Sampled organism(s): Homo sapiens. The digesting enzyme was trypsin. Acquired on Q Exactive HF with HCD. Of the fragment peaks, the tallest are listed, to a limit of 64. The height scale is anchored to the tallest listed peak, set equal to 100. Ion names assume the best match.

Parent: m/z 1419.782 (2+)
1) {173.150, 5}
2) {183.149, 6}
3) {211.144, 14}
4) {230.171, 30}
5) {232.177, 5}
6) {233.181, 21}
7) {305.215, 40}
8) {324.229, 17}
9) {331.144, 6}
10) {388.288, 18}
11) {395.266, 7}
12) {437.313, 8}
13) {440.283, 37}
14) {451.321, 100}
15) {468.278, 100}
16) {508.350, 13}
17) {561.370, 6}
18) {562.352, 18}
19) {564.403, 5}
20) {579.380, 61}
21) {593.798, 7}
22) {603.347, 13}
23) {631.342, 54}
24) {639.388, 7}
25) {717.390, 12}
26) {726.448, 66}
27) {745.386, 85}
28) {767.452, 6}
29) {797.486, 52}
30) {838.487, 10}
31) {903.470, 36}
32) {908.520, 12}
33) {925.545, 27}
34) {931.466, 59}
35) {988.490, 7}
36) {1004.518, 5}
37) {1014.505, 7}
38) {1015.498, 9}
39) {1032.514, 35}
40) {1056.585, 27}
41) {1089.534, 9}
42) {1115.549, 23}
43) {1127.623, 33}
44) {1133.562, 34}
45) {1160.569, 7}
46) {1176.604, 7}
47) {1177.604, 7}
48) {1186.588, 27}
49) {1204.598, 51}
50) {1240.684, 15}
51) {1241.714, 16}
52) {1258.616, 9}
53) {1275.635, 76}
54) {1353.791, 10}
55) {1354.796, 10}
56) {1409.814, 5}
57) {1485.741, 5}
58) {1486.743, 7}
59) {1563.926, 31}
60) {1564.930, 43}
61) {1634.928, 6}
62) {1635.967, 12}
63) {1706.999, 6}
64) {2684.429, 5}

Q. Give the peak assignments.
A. y1 +K(tmtpro) (451.321), y2 +Q (579.380), y3 +F (726.448), y4 +A (797.486), y5 +Q (925.545), y6 +M (1056.585), y7 +A (1127.623), y9 +LL (1353.791), y11 +PL (1563.926), b1 +(tmtpro)-Y (468.278), b2 +Y (631.342), b3 +N (745.386), b4 +W (931.466), b5 +T (1032.514), b6 +T (1133.562), b7 +A (1204.598), b8 +A (1275.635), y2-H2O (561.370), y2-NH3 (562.352), y5-NH3 (908.520), b5-H2O (1014.505), b6-H2O (1115.549), b7-H2O (1186.588), b8-NH3 (1258.616), a1 (440.283), a2 (603.347), a3 (717.390), a4 (903.470), a5 (1004.518), a7 (1176.604), internal PL-CO (183.149), internal PL (211.144), internal PLL (324.229), internal AMQ (331.144), internal APLL (395.266), internal PLLL (437.313), internal PLLLA (508.350), internal PLLLAM (639.388), cleaved tag (305.215), a7 isotope (1177.604), y9 isotope (1354.796), y11 isotope (1564.930)

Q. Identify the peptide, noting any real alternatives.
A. (tmtpro)-YYNWTTAAPLLLAMQAFQK(tmtpro)
Probability correct: 0.99

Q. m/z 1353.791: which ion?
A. m/z 1353.791 is identified as y9, representing the last 9 residues (LLAMQAFQK), charge 1+.

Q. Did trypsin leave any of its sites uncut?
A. None present.